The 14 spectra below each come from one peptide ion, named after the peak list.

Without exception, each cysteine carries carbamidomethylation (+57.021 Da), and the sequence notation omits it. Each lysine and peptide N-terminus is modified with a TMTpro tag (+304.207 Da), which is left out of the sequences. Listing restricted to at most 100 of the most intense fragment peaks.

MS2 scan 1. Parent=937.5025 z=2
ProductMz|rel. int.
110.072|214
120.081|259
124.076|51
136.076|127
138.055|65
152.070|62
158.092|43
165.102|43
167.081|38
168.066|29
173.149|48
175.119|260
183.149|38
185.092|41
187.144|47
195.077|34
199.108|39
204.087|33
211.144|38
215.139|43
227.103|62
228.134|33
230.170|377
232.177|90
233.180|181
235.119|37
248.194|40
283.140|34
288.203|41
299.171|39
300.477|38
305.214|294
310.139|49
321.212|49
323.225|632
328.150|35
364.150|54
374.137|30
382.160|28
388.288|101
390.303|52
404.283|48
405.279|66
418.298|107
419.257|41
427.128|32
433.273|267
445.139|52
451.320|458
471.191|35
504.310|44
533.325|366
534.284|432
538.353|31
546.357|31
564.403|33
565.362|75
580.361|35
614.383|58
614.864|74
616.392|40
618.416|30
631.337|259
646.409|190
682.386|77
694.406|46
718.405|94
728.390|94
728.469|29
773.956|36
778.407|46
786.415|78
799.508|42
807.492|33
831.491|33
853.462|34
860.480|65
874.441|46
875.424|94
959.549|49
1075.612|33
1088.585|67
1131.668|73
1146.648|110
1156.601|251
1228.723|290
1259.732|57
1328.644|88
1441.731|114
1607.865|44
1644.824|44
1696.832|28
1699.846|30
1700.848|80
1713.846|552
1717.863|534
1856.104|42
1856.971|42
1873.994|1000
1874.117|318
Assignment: QLGDLQEYYSVVR - fairly high, 90%
Peak labels: [(136.076, "Y immonium"), (158.092, "y1-NH3"), (175.119, "y1"), (305.214, "tag ion"), (405.279, "a1"), (433.273, "b1"), (546.357, "b2"), (718.405, "b4"), (786.415, "y6"), (831.491, "b5"), (959.549, "b6"), (1088.585, "b7"), (1156.601, "y9"), (1328.644, "y11"), (1441.731, "y12"), (1873.994, "precursor")]

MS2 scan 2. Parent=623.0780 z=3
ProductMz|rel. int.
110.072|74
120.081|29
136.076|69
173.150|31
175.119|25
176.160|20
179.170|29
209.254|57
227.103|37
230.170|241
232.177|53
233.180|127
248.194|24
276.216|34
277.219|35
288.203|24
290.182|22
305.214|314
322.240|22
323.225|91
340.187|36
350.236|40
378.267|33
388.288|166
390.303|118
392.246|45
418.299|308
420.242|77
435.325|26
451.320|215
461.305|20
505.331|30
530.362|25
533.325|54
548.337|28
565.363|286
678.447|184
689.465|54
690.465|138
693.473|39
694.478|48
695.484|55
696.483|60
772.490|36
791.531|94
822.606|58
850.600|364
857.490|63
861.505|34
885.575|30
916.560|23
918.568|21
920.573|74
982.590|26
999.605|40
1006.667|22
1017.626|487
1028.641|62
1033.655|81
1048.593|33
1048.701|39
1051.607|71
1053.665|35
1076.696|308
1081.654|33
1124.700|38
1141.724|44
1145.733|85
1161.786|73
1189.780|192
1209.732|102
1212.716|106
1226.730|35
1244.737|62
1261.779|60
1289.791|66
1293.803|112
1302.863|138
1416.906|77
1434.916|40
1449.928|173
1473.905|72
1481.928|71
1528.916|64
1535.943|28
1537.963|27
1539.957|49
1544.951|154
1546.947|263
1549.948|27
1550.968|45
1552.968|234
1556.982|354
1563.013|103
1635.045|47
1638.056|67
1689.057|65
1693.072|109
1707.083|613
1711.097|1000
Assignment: IKPEIINK - high, 99%
Peak labels: [(305.214, "tag ion"), (340.187, "PEI internal"), (390.303, "a1"), (418.299, "b1"), (451.320, "y1"), (548.337, "y2-NH3"), (565.363, "y2"), (678.447, "y3"), (772.490, "KPEI internal"), (791.531, "y4"), (822.606, "a2"), (850.600, "b2"), (920.573, "y5"), (1017.626, "y6"), (1048.701, "a4"), (1076.696, "b4"), (1161.786, "a5"), (1189.780, "b5"), (1302.863, "b6"), (1416.906, "b7"), (1449.928, "y7")]

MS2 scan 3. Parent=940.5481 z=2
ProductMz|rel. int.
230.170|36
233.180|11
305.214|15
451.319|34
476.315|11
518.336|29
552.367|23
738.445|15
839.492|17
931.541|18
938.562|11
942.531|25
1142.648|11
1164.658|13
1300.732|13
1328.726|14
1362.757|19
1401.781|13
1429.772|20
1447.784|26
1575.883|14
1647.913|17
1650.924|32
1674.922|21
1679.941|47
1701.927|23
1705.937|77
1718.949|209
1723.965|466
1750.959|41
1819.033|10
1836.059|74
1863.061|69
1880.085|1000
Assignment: GRPTPEVTWTK - fairly high, 90%
Peak labels: [(305.214, "tag ion"), (451.319, "y1"), (518.336, "b2"), (552.367, "y2"), (738.445, "y3"), (839.492, "y4"), (931.541, "precursor-H2O(2+)"), (938.562, "y5"), (942.531, "b6"), (1142.648, "b8"), (1164.658, "y7"), (1300.732, "a9"), (1328.726, "b9"), (1362.757, "y9"), (1401.781, "a10"), (1429.772, "b10"), (1880.085, "precursor")]

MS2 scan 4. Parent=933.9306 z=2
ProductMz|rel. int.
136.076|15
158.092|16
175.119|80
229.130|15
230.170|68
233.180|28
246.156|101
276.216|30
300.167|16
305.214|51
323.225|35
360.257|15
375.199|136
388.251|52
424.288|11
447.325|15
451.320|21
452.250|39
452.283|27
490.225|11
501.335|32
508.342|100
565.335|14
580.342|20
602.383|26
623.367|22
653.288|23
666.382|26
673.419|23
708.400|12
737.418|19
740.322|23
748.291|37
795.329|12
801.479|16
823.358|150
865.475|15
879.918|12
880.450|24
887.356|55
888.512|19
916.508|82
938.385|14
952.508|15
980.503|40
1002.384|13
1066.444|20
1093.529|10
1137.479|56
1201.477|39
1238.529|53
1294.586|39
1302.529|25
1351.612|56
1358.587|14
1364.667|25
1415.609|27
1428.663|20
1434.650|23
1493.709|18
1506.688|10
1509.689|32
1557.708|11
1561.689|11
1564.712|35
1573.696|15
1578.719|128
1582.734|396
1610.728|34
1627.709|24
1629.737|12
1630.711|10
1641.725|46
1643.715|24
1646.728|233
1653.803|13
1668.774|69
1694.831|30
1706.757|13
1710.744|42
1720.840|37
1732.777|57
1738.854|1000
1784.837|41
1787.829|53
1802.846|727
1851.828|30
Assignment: M[Oxidation]LTAQDM[Oxidation]SYDEAR - fairly high, 90%
Peak labels: [(136.076, "Y immonium"), (158.092, "y1-NH3"), (175.119, "y1"), (229.130, "y2-NH3"), (246.156, "y2"), (305.214, "tag ion"), (375.199, "y3"), (452.250, "b1"), (490.225, "y4"), (501.335, "b2-CH4SO"), (565.335, "b2"), (602.383, "b3-CH4SO"), (653.288, "y5"), (666.382, "b3"), (673.419, "b4-CH4SO"), (737.418, "b4"), (740.322, "y6"), (801.479, "b5-CH4SO"), (823.358, "y7-CH4SO"), (865.475, "b5"), (887.356, "y7"), (916.508, "b6-CH4SO"), (938.385, "y8-CH4SO"), (952.508, "a6"), (980.503, "b6"), (1002.384, "y8"), (1066.444, "y9-CH4SO"), (1137.479, "y10-CH4SO"), (1201.477, "y10"), (1238.529, "y11-CH4SO"), (1302.529, "y11"), (1351.612, "y12-CH4SO"), (1415.609, "y12"), (1428.663, "b10-CH4SO"), (1557.708, "b11-CH4SO")]

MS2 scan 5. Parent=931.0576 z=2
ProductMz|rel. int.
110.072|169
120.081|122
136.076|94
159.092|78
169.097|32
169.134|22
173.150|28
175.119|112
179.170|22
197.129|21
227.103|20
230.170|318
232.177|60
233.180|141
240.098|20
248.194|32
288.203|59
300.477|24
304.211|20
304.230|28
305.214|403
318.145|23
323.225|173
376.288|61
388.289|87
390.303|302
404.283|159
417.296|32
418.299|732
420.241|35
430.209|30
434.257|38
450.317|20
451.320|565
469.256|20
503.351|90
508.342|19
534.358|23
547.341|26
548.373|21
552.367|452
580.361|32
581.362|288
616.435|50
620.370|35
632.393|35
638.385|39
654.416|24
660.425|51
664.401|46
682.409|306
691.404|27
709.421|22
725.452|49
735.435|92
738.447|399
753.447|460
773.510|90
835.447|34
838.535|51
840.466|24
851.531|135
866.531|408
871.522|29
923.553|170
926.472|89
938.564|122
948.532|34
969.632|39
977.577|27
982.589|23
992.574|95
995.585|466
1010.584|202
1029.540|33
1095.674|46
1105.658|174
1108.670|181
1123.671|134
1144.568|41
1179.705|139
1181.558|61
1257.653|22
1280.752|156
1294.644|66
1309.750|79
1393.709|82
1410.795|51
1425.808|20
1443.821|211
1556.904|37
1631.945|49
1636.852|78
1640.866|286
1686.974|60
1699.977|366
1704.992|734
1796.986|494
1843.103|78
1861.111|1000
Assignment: IYTAIGSLWTK - high, 99%
Peak labels: [(136.076, "Y immonium"), (159.092, "W immonium"), (305.214, "tag ion"), (390.303, "a1"), (418.299, "b1"), (451.320, "y1"), (534.358, "y2-H2O"), (552.367, "y2"), (581.362, "b2"), (654.416, "a3"), (664.401, "b3-H2O"), (682.409, "b3"), (725.452, "a4"), (735.435, "b4-H2O"), (738.447, "y3"), (753.447, "b4"), (838.535, "a5"), (851.531, "y4"), (866.531, "b5"), (923.553, "b6"), (938.564, "y5"), (977.577, "y6-H2O"), (982.589, "a7"), (992.574, "b7-H2O"), (995.585, "y6"), (1010.584, "b7"), (1095.674, "a8"), (1105.658, "b8-H2O"), (1108.670, "y7"), (1123.671, "b8"), (1179.705, "y8"), (1280.752, "y9"), (1309.750, "b9"), (1410.795, "b10"), (1425.808, "y10-H2O"), (1443.821, "y10"), (1861.111, "precursor")]

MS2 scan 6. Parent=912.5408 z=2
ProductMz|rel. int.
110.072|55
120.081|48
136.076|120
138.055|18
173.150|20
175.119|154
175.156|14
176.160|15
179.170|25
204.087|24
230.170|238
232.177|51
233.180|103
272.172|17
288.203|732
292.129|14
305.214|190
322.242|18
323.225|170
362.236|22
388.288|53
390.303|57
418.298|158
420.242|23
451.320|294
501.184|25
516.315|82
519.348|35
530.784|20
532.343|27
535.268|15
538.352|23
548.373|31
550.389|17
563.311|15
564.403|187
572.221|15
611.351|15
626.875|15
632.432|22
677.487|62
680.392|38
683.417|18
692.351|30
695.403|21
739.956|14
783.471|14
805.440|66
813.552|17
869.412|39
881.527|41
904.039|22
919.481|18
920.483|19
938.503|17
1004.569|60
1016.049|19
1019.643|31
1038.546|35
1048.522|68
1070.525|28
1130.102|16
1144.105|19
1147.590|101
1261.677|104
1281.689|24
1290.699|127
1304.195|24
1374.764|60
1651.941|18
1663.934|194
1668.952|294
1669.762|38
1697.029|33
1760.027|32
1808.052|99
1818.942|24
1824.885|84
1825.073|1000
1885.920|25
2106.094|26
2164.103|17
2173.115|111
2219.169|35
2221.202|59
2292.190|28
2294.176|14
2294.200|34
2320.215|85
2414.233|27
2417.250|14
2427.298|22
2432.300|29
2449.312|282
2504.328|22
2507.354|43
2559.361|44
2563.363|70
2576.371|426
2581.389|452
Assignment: GSNELNEVLLK - fairly high, 90%
Peak labels: [(305.214, "tag ion"), (362.236, "b1"), (451.320, "y1"), (563.311, "b3"), (564.403, "y2"), (677.487, "y3"), (692.351, "b4"), (805.440, "b5"), (919.481, "b6"), (920.483, "b6+i"), (1019.643, "y6"), (1048.522, "b7"), (1147.590, "b8")]

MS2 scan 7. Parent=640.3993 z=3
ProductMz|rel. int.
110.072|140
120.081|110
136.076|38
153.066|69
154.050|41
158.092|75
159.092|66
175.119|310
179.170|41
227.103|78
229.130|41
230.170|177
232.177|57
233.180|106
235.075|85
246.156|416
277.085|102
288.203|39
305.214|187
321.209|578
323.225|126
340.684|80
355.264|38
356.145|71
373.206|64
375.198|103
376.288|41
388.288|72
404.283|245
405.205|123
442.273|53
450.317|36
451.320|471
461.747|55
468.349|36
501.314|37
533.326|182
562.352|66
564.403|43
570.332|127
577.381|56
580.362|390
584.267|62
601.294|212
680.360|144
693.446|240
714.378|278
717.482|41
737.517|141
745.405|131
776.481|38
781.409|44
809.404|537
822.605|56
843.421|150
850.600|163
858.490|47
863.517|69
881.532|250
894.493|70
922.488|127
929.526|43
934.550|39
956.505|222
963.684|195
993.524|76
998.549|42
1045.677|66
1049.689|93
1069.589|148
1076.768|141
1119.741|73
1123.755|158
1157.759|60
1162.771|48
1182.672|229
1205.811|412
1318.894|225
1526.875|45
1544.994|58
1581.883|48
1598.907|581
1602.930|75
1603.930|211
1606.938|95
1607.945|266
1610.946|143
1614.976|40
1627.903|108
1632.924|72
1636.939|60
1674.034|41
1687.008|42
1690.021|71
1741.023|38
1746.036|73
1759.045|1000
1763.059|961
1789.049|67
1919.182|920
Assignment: KLLLELPEEAR - high, 99%
Peak labels: [(158.092, "y1-NH3"), (175.119, "y1"), (229.130, "y2-NH3"), (246.156, "y2"), (305.214, "tag ion"), (356.145, "PEE internal"), (375.198, "y3"), (584.267, "y5-NH3"), (601.294, "y5"), (714.378, "y6"), (737.517, "b1"), (822.605, "a2"), (843.421, "y7"), (850.600, "b2"), (956.505, "y8"), (963.684, "b3"), (1069.589, "y9"), (1076.768, "b4"), (1182.672, "y10"), (1205.811, "b5"), (1318.894, "b6"), (1544.994, "b8"), (1674.034, "b9"), (1919.182, "precursor")]

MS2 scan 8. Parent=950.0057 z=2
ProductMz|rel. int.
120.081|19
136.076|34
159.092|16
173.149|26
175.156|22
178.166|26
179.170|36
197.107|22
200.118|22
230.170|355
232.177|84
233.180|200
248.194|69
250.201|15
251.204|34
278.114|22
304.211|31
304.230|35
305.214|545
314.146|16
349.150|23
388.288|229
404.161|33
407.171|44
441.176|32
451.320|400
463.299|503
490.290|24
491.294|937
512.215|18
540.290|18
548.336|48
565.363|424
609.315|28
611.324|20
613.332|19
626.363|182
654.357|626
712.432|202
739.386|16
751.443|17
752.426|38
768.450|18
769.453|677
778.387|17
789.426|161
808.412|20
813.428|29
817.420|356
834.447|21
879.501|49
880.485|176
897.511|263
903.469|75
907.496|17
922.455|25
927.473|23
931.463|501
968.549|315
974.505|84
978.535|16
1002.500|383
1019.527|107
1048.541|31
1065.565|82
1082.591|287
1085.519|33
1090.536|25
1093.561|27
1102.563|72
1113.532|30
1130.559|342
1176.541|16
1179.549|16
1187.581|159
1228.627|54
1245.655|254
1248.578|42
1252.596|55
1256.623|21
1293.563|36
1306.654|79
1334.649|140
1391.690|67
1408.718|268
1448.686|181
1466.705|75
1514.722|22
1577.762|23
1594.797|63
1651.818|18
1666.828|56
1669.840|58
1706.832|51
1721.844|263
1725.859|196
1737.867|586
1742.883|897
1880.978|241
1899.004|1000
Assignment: WYYNAQGFNK - high, 99%
Peak labels: [(120.081, "F immonium"), (136.076, "Y immonium"), (159.092, "W immonium"), (278.114, "YN internal"), (305.214, "tag ion"), (314.146, "NAQ internal"), (349.150, "YNA internal"), (441.176, "YYN internal"), (451.320, "y1"), (463.299, "a1"), (491.294, "b1"), (512.215, "YYNA internal"), (548.336, "y2-NH3"), (565.363, "y2"), (626.363, "a2"), (654.357, "b2"), (712.432, "y3"), (751.443, "y4-H2O"), (752.426, "y4-NH3"), (769.453, "y4"), (789.426, "a3"), (817.420, "b3"), (880.485, "y5-NH3"), (897.511, "y5"), (903.469, "a4"), (931.463, "b4"), (968.549, "y6"), (974.505, "a5"), (1002.500, "b5"), (1065.565, "y7-NH3"), (1082.591, "y7"), (1102.563, "a6"), (1113.532, "b6-NH3"), (1130.559, "b6"), (1187.581, "b7"), (1228.627, "y8-NH3"), (1245.655, "y8"), (1306.654, "a8"), (1334.649, "b8"), (1391.690, "y9-NH3"), (1408.718, "y9"), (1448.686, "b9"), (1899.004, "precursor")]

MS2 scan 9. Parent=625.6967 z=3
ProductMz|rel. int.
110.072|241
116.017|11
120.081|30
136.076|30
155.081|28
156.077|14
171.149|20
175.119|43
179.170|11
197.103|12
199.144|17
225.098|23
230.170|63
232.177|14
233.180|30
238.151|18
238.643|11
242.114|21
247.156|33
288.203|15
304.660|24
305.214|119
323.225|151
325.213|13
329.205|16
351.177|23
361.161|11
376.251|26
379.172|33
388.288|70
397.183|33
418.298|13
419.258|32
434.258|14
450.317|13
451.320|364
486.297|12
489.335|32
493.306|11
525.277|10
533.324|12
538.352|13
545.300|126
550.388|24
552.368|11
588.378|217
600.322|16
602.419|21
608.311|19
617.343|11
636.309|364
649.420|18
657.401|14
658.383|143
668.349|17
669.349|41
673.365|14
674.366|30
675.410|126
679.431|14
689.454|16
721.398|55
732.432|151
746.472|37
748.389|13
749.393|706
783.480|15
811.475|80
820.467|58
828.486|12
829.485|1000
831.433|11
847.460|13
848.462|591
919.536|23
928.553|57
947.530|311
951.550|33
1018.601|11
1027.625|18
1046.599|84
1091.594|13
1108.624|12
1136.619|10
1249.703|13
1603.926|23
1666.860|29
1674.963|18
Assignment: NGCLVVVPGSHK - high, 99%
Peak labels: [(110.072, "H immonium"), (155.081, "PG internal"), (171.149, "VV-CO internal"), (197.103, "SH-CO internal"), (199.144, "VV internal"), (225.098, "SH internal"), (242.114, "PGS internal"), (305.214, "tag ion"), (329.205, "y3-H2O(2+)"), (379.172, "PGSH internal"), (419.258, "b1"), (451.320, "y1"), (588.378, "y2"), (608.311, "a3"), (636.309, "b3"), (657.401, "y3-H2O"), (658.383, "y3-NH3"), (675.410, "y3"), (721.398, "a4"), (732.432, "y4"), (749.393, "b4"), (811.475, "y5-H2O"), (820.467, "a5"), (829.485, "y5"), (831.433, "b5-NH3"), (848.462, "b5"), (919.536, "a6"), (928.553, "y6"), (947.530, "b6"), (1018.601, "a7"), (1027.625, "y7"), (1046.599, "b7")]

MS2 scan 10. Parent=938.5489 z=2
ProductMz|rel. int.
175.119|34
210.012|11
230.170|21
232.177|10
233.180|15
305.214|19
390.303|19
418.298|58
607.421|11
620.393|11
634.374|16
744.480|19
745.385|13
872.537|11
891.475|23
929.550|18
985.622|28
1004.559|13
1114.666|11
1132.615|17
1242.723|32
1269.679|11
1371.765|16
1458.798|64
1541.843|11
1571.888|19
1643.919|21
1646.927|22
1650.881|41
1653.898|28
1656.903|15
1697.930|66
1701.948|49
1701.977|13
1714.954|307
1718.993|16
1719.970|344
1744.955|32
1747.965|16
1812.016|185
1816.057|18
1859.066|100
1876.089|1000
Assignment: LSEQELQHKR - fairly high, 90%
Peak labels: [(175.119, "y1"), (305.214, "tag ion"), (390.303, "a1"), (418.298, "b1"), (607.421, "y2"), (634.374, "b3"), (744.480, "y3"), (872.537, "y4"), (891.475, "b5"), (929.550, "precursor-H2O(2+)"), (985.622, "y5"), (1004.559, "b6"), (1114.666, "y6"), (1132.615, "b7"), (1242.723, "y7"), (1269.679, "b8"), (1371.765, "y8"), (1458.798, "y9"), (1701.977, "b9"), (1876.089, "precursor")]

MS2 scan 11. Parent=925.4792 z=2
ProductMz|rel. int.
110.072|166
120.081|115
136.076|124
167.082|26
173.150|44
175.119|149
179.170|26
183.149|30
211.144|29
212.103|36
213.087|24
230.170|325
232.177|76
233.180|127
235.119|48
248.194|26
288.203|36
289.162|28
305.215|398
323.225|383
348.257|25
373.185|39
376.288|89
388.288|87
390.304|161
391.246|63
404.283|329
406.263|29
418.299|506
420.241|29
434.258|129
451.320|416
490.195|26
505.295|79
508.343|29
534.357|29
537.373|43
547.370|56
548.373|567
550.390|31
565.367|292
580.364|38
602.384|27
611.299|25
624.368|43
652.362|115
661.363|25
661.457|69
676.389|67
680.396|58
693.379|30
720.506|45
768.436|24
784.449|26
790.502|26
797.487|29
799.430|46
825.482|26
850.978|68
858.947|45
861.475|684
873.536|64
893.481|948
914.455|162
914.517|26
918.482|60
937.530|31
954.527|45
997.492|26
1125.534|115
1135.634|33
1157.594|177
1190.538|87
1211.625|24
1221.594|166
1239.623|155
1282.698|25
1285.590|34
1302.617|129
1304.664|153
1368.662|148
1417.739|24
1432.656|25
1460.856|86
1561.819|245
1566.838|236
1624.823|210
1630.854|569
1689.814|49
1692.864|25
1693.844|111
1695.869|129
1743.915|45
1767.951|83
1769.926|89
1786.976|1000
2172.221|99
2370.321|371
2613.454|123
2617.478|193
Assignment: IFPYEM[Oxidation]LM[Oxidation]VTNR - fairly high, 90%
Peak labels: [(120.081, "F immonium"), (136.076, "Y immonium"), (175.119, "y1"), (289.162, "y2"), (305.215, "tag ion"), (373.185, "y3-NH3"), (390.304, "a1"), (418.299, "b1"), (537.373, "a2"), (565.367, "b2"), (797.487, "a4"), (825.482, "b4"), (893.481, "precursor-CH4SO(2+)"), (954.527, "b5"), (1221.594, "y10-CH4SO"), (1285.590, "y10"), (1368.662, "y11-CH4SO"), (1432.656, "y11")]

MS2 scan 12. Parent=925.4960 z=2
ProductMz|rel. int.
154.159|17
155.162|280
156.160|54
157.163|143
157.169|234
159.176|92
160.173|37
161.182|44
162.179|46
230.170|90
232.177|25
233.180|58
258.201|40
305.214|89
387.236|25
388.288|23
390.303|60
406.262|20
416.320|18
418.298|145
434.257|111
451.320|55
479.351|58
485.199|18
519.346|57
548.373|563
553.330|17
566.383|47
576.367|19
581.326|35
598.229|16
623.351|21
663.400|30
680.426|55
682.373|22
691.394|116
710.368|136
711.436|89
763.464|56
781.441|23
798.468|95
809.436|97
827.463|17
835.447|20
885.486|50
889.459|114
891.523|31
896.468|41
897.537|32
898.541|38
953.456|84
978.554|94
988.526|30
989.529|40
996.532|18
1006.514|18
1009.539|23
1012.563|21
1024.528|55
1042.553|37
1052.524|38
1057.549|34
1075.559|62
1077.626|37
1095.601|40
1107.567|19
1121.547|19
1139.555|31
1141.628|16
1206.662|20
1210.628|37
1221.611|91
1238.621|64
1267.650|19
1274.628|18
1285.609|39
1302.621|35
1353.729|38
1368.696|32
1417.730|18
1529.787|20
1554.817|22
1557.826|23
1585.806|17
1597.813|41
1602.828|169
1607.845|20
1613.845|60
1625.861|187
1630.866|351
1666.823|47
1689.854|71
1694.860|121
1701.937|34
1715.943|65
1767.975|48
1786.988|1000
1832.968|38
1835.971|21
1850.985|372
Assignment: LTGDM[Oxidation]DVSYPK - high, 99%
Peak labels: [(305.214, "tag ion"), (390.303, "a1"), (418.298, "b1"), (451.320, "y1"), (519.346, "b2"), (548.373, "y2"), (576.367, "b3"), (663.400, "a4"), (691.394, "b4"), (711.436, "y3"), (781.441, "y4-NH3"), (798.468, "y4"), (889.459, "b6-CH4SO"), (897.537, "y5"), (953.456, "b6"), (988.526, "b7-CH4SO"), (1012.563, "y6"), (1024.528, "a7"), (1052.524, "b7"), (1075.559, "b8-CH4SO"), (1095.601, "y7-CH4SO"), (1121.547, "b8-H2O"), (1139.555, "b8"), (1210.628, "y8-CH4SO"), (1238.621, "b9-CH4SO"), (1267.650, "y9-CH4SO"), (1274.628, "y8"), (1302.621, "b9"), (1368.696, "y10-CH4SO")]

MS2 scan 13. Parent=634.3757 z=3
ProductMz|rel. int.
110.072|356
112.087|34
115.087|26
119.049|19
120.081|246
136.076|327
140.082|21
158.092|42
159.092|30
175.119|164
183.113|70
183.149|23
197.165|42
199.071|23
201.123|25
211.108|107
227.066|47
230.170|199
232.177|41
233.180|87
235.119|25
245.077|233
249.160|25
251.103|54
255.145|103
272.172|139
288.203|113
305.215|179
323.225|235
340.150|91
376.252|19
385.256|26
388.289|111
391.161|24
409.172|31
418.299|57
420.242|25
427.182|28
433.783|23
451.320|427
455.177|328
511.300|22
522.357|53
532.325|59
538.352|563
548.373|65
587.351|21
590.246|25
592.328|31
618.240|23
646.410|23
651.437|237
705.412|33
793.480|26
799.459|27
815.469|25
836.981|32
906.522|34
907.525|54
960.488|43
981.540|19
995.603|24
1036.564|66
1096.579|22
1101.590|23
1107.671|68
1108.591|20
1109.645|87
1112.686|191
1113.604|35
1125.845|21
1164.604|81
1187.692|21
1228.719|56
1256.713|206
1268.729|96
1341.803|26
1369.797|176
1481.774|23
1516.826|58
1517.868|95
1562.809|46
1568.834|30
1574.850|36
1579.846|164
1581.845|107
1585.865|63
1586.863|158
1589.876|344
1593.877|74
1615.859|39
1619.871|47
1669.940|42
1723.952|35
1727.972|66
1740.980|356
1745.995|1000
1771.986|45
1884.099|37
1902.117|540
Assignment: KEENFIFIPR - fairly high, 90%
Peak labels: [(112.087, "R-NH3 immonium"), (120.081, "F immonium"), (158.092, "y1-NH3"), (175.119, "y1"), (255.145, "y2-NH3"), (272.172, "y2"), (305.215, "tag ion"), (385.256, "y3"), (433.783, "b2(2+)"), (532.325, "y4"), (906.522, "y7"), (995.603, "b3"), (1109.645, "b4"), (1164.604, "y9"), (1228.719, "a5"), (1256.713, "b5"), (1341.803, "a6"), (1369.797, "b6")]

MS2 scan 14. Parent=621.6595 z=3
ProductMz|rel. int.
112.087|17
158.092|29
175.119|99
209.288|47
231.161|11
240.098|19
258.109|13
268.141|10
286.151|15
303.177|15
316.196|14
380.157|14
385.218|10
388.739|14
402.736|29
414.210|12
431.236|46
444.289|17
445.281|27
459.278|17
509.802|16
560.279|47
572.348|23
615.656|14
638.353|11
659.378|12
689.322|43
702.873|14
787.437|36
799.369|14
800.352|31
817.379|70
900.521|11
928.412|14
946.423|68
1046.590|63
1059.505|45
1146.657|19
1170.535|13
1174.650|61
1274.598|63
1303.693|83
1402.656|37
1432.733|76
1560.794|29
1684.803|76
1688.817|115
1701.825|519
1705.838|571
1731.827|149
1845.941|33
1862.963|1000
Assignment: RQSQLEQEEQQR - high, 99%
Peak labels: [(112.087, "R-NH3 immonium"), (158.092, "y1-NH3"), (175.119, "y1"), (231.161, "b1(2+)"), (286.151, "y2-NH3"), (303.177, "y2"), (402.736, "b4(2+)"), (414.210, "y3-NH3"), (431.236, "y3"), (459.278, "b5(2+)"), (560.279, "y4"), (572.348, "b2-NH3"), (615.656, "precursor-H2O(3+)"), (659.378, "b3-NH3"), (689.322, "y5"), (787.437, "b4-NH3"), (799.369, "y6-H2O"), (800.352, "y6-NH3"), (817.379, "y6"), (900.521, "b5-NH3"), (928.412, "y7-H2O"), (946.423, "y7"), (1046.590, "b6"), (1059.505, "y8"), (1146.657, "a7"), (1170.535, "y9-NH3"), (1174.650, "b7"), (1274.598, "y10"), (1303.693, "b8"), (1402.656, "y11"), (1432.733, "b9"), (1560.794, "b10"), (1862.963, "precursor")]

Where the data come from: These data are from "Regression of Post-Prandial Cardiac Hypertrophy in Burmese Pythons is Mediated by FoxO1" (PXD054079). organism=Python bivittatus. Proteins were cut into peptides with trypsin. The instrument used was Q Exactive HF-X. Peaks come from MaxQuant's processed lists, in which most multiply charged fragments are given as 1+.